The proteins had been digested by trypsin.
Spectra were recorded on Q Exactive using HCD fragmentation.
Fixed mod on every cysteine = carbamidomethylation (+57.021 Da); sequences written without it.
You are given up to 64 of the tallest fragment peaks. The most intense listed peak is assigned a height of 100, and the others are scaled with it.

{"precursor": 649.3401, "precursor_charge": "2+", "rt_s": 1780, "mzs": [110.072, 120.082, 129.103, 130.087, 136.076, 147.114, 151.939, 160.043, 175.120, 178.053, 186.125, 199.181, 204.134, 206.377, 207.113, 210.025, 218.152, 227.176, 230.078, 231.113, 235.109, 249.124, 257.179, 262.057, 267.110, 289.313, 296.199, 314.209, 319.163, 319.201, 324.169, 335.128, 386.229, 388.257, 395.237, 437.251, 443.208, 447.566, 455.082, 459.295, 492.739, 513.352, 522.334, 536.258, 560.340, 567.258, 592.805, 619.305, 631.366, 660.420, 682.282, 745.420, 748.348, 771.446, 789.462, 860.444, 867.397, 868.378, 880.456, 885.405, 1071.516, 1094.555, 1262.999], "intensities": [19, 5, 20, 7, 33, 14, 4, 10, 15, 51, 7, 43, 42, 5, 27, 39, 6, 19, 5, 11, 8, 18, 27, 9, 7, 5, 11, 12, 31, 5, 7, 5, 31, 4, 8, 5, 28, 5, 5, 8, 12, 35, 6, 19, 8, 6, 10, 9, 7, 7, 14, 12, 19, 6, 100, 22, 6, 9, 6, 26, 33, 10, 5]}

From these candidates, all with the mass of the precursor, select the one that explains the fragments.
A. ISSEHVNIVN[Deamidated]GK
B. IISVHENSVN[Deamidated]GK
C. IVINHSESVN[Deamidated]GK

Option B.

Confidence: confident
Assignments:
* 110.07 = imm. H
* 129.10 = y1-H2O
* 130.09 = y1-NH3
* 147.11 = y1
* 186.13 = y2-H2O
* 199.18 = a2
* 204.13 = y2
* 227.18 = b2
* 296.20 = b3-H2O
* 314.21 = b3
* 319.16 = y3
* 324.17 = internal-SVH
* 437.25 = internal-ISVH
* 443.21 = y8²⁺
* 492.74 = y9²⁺
* 536.26 = y10²⁺
* 592.81 = y11²⁺
* 619.31 = y6
* 748.35 = y7
* 867.40 = y8-H2O
* 868.38 = y8-NH3
* 880.46 = b8
* 885.41 = y8
* 1071.52 = y10
* 1094.56 = b10